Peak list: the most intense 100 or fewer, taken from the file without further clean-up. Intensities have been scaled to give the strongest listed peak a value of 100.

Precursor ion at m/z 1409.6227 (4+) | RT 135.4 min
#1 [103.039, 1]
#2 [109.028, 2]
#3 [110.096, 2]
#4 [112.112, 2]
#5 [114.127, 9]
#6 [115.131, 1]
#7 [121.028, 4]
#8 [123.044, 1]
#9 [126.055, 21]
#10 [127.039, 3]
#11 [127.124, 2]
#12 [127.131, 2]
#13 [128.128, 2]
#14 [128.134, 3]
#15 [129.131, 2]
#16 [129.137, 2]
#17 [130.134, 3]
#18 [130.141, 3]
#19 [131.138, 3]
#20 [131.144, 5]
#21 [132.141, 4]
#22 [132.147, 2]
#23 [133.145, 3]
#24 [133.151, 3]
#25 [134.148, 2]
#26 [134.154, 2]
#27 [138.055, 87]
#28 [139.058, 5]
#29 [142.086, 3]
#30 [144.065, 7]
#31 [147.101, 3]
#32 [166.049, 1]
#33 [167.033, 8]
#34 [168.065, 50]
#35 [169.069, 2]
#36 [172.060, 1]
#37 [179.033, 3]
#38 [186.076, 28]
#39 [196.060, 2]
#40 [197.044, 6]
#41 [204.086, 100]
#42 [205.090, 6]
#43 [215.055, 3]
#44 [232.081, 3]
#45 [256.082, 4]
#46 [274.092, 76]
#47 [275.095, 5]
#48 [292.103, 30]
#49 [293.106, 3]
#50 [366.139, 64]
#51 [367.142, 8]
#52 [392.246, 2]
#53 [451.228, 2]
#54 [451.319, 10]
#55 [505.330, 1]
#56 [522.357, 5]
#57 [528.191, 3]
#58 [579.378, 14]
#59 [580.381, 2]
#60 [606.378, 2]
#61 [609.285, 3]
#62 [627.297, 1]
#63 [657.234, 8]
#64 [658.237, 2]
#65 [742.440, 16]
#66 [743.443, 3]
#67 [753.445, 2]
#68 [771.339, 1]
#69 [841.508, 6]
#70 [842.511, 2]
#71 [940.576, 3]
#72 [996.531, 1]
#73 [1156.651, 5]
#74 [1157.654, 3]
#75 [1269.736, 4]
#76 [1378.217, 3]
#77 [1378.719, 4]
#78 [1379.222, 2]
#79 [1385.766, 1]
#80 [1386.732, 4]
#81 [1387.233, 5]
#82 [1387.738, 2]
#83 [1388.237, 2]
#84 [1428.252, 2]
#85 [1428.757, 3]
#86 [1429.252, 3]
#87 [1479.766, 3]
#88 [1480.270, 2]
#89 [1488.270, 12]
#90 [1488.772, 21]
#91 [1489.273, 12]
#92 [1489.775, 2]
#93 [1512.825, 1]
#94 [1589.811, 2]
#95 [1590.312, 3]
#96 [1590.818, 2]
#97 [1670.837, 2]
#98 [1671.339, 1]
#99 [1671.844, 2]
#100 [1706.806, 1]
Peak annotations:
- 451.319: y1
- 522.357: y2
- 579.378: y3
- 742.440: y4
- 841.508: y5
- 940.576: y6
- 1156.651: y8
- 1269.736: y9
- 1512.825: y11
- 392.246: b1
- 505.330: b2
- 606.378: b3
- 753.445: b4
- 996.531: b6
- 138.055: oxonium HexNAc fragment
- 144.065: oxonium HexNAc fragment
- 168.065: oxonium HexNAc-2H2O
- 186.076: oxonium HexNAc-H2O
- 204.086: oxonium HexNAc
- 274.092: oxonium NeuAc-H2O
- 292.103: oxonium NeuAc
- 366.139: oxonium HexHexNAc
- 528.191: oxonium Hex2HexNAc
- 657.234: oxonium HexHexNAcNeuAc
- 1386.732: Y0^2+
- 1488.270: Y1^2+
- 1589.811: Y2^2+
- 1670.837: Y3^2+
- 127.124: reporter
- 127.131: reporter
- 128.128: reporter
- 128.134: reporter
- 129.131: reporter
- 129.137: reporter
- 130.134: reporter
- 130.141: reporter
- 131.138: reporter
- 131.144: reporter
- 132.141: reporter
- 132.147: reporter
- 133.145: reporter
- 133.151: reporter
- 134.148: reporter
- 134.154: reporter
- 139.058: oxonium HexNAc fragment isotope
- 169.069: oxonium HexNAc-2H2O isotope
- 205.090: oxonium HexNAc isotope
- 275.095: oxonium NeuAc-H2O isotope
- 293.106: oxonium NeuAc isotope
- 367.142: oxonium HexHexNAc isotope
- 580.381: y3 isotope
- 658.237: oxonium HexHexNAcNeuAc isotope
- 743.443: y4 isotope
- 842.511: y5 isotope
- 1157.654: y8 isotope
- 1387.233: Y0^2+ isotope
- 1387.738: Y0^2+ 2nd isotope
- 1388.237: Y0^2+ 3rd isotope
- 1488.772: Y1^2+ isotope
- 1489.273: Y1^2+ 2nd isotope
- 1489.775: Y1^2+ 3rd isotope
- 1590.312: Y2^2+ isotope
- 1590.818: Y2^2+ 2nd isotope
- 1671.339: Y3^2+ isotope
- 1671.844: Y3^2+ 2nd isotope
Suggested sequence: (tmtpro)-SITFN(HexNAc5Hex6NeuAc3)ETYQDISEVVYGAK(tmtpro) at M+2
Estimated confidence: 90%
Alternative assignments: nothing close
Modified residues: a TMTpro tag on the N-terminus, an N-glycan of composition HexNAc5Hex6NeuAc3 on N5 and a TMTpro tag on K19; Chemical formula: C222[13C]14H372N32[15N]4O119; Calculated mass: 5632.4515 Da; Intensity explained: 86%; Cleavages seen: 14 of 18; Protein match: Antithrombin-III (SERPINC1, P41361); Residues: 184-202; Protein's organism: Bos taurus; Neutral mass: 5634.462 Da (M+2 peak)

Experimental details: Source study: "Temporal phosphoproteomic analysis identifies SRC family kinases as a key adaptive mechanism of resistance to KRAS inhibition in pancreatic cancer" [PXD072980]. Source organism: Homo sapiens. Sample conditions: strain: SW1990; material: pancreatic cancer cells. Peptides were generated by digestion with trypsin. The mass spectrometer used was Orbitrap Exploris 480, with HCD as the fragmentation method.